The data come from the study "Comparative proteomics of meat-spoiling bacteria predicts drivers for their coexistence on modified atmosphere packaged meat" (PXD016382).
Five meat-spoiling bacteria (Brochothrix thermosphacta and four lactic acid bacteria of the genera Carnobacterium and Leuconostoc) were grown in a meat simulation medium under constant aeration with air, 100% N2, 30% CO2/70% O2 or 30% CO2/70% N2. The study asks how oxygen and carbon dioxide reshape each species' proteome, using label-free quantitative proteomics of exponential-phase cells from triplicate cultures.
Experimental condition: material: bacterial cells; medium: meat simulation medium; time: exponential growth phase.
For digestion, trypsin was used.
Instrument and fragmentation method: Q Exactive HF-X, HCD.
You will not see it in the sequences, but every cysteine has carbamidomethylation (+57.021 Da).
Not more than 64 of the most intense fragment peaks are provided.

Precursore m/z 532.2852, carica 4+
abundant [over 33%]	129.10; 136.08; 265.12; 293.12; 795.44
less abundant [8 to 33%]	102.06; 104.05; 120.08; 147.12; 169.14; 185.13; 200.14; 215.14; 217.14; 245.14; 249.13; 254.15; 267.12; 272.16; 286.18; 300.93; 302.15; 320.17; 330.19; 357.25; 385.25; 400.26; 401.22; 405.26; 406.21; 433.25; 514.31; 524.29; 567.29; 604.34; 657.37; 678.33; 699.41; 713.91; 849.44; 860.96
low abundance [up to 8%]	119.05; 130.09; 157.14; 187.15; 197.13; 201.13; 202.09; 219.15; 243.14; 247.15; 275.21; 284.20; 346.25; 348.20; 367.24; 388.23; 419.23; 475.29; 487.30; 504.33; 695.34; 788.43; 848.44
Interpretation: YEIMYIVRPDIEEEAKK, 99%
PTMs: none | Molecular formula: C96H152N22O30S | Precursor mass error: +16.5 ppm | Matched intensity: 42% | Backbone bonds with an ion: 11 of 16 | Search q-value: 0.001 | Measured neutral mass: 2125.112 Da
Assignments: immonium E at 102.06 | immonium M at 104.05 | y1-H2O at 129.10 | y1-NH3 at 130.09 | immonium Y at 136.08 | y1 at 147.12 | y6^3 at 245.14 | a2 at 265.12 | y2 at 275.21 | b2 at 293.12 | y3 at 346.25 | b3 at 406.21 | y4 at 475.29 | y5 at 604.34 | y11^2 at 657.37 | y12^2 at 713.91 | y13^2 at 795.44 | y14^2 at 860.96